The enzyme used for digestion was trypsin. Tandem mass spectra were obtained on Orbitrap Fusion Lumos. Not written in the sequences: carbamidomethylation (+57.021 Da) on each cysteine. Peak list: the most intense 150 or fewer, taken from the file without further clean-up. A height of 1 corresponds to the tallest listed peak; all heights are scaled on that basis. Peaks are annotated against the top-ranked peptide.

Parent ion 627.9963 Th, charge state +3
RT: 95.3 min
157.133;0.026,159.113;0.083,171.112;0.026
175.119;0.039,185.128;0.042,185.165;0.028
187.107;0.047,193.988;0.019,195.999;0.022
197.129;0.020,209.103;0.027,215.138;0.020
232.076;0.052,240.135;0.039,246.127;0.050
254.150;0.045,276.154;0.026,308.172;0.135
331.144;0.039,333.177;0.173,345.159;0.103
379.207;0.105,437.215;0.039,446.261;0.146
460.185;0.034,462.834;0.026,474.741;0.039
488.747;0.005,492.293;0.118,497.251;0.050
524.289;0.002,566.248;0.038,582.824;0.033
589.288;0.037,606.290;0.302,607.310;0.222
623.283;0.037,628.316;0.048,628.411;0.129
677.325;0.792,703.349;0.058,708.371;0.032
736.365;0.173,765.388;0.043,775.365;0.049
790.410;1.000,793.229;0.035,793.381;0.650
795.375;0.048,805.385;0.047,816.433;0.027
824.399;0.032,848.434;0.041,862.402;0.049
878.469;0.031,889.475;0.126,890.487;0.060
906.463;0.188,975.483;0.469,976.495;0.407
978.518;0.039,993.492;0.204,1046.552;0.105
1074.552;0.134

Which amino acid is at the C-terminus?
Lysine, symbol K.

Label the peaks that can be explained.
AL-CO internal = 157.133 | SV-CO internal = 159.113 | b2+ = 171.112 | AL internal = 185.128 | SV internal = 187.107 | AH internal = 209.103 | AC internal = 232.076 | y2+ = 276.154 | b3+ = 308.172 | CIG internal = 331.144 | y3+ = 333.177 | IAC internal = 345.159 | b4+ = 379.207 | HALD internal = 437.215 | y4+ = 446.261 | CIGE internal = 460.185 | b5+ = 492.293 | b10++ = 497.251 | y5+ = 606.290 | b6+ = 607.310 | y6+ = 677.325 | b7+ = 736.365 | a8+ = 765.388 | b8-H2O+ = 775.365 | y7+ = 790.410 | b8+ = 793.381 | a9+ = 878.469 | y8+ = 889.475 | b9+ = 906.463 | b10-H2O+ = 975.483 | b10+ = 993.492 | b11-H2O+ = 1074.552

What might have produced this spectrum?
VAHALDQ[+0.9840]GLSVIACIGEK (prob. 99%)